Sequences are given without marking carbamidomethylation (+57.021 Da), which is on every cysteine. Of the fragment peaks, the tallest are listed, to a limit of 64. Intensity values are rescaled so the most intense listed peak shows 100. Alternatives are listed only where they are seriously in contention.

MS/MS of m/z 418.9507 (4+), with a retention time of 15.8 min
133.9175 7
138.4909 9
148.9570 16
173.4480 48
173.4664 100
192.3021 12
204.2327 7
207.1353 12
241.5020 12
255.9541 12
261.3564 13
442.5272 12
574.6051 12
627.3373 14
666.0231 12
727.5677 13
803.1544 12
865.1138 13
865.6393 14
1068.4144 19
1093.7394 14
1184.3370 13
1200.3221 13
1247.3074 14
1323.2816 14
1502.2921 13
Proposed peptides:
- FQLSIHETEDPNDK	low
Labelled peaks: z9 = 1068.4144

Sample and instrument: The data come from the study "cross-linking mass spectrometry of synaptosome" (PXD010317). The sample material stems from Mus musculus. Experimental condition: run type: fraction series; strain: C57BL/6; material: hippocampus; extract: synaptosome fraction; treatment: DSSO cross-linking; fraction: SCX fraction 18. Proteolysis: trypsin. Instrument used: LTQ Orbitrap Elite. Fragmentation used: ETD.